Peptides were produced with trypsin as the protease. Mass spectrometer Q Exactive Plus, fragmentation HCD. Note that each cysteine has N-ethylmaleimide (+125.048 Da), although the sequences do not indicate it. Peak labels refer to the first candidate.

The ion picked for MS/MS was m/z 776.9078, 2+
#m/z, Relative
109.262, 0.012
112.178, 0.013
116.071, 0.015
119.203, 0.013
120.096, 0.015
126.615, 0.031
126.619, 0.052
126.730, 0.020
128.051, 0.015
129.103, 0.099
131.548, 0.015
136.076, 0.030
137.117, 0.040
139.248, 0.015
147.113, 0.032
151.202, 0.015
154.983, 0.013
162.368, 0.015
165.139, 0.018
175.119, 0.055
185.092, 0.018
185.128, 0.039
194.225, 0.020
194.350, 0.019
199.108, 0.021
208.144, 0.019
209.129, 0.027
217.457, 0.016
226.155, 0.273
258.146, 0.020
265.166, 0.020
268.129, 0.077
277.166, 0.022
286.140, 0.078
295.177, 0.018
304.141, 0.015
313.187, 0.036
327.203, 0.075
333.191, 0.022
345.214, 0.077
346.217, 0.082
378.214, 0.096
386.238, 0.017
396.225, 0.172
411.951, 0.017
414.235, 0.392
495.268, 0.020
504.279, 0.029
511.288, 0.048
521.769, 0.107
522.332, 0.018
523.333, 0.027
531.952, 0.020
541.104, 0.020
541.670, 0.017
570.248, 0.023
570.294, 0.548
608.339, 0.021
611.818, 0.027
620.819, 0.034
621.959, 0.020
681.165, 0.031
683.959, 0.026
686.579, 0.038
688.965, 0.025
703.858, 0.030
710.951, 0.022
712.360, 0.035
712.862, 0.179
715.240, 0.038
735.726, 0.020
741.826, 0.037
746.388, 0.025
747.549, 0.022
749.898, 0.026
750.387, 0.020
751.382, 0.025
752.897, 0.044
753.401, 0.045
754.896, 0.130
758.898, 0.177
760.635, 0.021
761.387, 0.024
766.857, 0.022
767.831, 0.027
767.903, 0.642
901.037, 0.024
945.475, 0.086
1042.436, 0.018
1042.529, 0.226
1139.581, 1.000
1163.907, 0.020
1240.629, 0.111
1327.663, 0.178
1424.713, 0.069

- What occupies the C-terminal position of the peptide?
  Arginine, written R.

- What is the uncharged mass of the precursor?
  1551.801 Da; that is (m/z − 1.00728) times 2.

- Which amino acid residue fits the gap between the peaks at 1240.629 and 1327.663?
  The interval measures 87.034 and matches serine (S), residue mass 87.032.

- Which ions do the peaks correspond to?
  175.119 is y1 | 185.092 is internal PS | 199.108 is internal TP | 208.144 is b2-H2O | 209.129 is b2-NH3 | 226.155 is b2 | 268.129 is internal PST-H2O | 286.140 is internal PST | 295.177 is b3-H2O | 313.187 is b3 | 333.191 is y3 | 386.238 is a4 | 396.225 is b4-H2O | 414.235 is b4 | 511.288 is b5 | 521.769 is y10²⁺ | 570.294 is y11²⁺ | 608.339 is b6 | 611.818 is y12-H2O²⁺ | 620.819 is y12²⁺ | 703.858 is y14-H2O²⁺ | 712.862 is y14²⁺ | 761.387 is y7 | 767.903 is parent-H2O²⁺ | 945.475 is y9 | 1042.529 is y10 | 1139.581 is y11 | 1240.629 is y12 | 1327.663 is y13 | 1424.713 is y14

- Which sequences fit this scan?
  KPSTPPPSSNINASR [firm]

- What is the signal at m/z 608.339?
  m/z 608.339, ion b6, the first 6 residues (KPSTPP), charge 1+.

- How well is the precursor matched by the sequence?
  The error is +0.3 ppm, given a calculated m/z of 776.9075.

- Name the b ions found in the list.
  b2, b3, b4, b5 and b6.

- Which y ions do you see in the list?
  y1, y3, y7, y9, y10, y11, y12, y13 and y14.